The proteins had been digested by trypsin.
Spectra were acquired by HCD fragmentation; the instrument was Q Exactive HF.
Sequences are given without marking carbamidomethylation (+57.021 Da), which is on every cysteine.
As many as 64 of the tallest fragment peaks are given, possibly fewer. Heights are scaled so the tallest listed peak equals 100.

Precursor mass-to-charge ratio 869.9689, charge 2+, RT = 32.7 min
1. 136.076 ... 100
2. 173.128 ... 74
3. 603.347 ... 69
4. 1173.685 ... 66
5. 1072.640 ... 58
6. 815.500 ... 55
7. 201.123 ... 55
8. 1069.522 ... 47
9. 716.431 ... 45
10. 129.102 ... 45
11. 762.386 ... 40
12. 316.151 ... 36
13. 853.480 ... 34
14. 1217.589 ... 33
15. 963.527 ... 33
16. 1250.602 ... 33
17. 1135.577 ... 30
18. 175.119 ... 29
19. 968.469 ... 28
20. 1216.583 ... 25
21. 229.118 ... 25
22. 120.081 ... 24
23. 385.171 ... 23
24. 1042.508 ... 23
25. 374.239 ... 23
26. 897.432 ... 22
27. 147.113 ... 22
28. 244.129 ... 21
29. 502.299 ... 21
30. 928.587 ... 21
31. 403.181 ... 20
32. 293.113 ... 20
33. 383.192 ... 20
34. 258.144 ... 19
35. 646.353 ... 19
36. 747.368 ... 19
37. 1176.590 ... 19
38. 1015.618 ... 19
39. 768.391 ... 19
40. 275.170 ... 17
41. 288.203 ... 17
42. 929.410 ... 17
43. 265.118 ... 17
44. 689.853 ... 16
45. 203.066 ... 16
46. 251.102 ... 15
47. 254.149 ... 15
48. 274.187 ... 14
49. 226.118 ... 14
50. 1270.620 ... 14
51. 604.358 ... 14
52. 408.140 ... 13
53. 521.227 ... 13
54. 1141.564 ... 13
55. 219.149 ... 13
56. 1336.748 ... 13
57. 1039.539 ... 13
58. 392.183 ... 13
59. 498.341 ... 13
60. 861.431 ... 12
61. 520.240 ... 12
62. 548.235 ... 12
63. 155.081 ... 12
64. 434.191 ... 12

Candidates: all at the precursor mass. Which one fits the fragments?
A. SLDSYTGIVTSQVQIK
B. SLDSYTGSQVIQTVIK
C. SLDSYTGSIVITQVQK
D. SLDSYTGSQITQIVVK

C: SLDSYTGSIVITQVQK.

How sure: 0.90
Marked peaks: 129.102 y1-H2O; 136.076 imm. Y; 147.113 y1; 173.128 a2; 201.123 b2; 203.066 int(DS); 229.118 int(LD); 251.102 int(SY); 258.144 y2-NH3; 265.118 int(YT); 275.170 y2; 316.151 b3; 374.239 y3; 385.171 b4-H2O; 403.181 b4; 502.299 y4; 548.235 b5-H2O; 603.347 y5; 716.431 y6; 815.500 y7; 928.587 y8; 1015.618 y9; 1072.640 y10; 1173.685 y11; 1336.748 y12